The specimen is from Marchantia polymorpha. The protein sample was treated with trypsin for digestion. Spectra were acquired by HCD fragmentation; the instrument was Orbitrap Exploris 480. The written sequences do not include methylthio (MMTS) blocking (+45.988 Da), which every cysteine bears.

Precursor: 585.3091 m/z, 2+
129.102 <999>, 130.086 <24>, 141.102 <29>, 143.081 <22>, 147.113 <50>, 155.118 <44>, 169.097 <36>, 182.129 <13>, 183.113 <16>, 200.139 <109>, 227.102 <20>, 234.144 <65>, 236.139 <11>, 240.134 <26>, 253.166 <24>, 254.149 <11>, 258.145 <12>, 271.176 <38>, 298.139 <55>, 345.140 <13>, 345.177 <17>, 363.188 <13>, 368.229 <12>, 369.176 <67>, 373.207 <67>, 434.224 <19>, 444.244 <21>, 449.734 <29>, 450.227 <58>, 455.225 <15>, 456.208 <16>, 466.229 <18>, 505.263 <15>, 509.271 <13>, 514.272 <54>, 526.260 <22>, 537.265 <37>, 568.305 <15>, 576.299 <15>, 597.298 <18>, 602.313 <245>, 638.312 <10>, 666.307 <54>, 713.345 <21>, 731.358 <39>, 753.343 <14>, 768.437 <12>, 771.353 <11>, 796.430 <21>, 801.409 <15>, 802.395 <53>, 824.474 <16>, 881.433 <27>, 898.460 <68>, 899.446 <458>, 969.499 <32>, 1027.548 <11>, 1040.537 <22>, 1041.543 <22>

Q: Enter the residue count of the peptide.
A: 12 residues in total.

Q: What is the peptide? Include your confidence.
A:
  AAKPAEPAAESK - firm

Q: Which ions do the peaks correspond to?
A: y1-H2O 129.102 | y9 899.446 | y6 602.313 | int(AEPA) 369.176 | y2 234.144 | y9²⁺ 450.227 | int(PAE) 298.139 | y10²⁺ 514.272 | y8 802.395 | y1 147.113 | y7 731.358 | b3 271.176 | int(PAEPAA) 537.265 | y9-H2O 881.433 | int(PAA) 240.134 | b3-H2O 253.166 | y1-NH3 130.086 | b2 143.081 | y7-H2O 713.345 | y4 434.224 | int(PAEPA) 466.229 | y3-H2O 345.177 | int(PAAES) 456.208 | b6 568.305 | y5 505.263 | y3 363.188 | b4 368.229 | b3-NH3 254.149 | y10 1027.548
Probable second peptide in the scan: KAAPSAQAAPEK [z=2] - b2 200.139 | y3 373.207 | y4 444.244 | b9 796.430 | y8 801.409 | y9 898.460 | y10 969.499 | y11 1040.537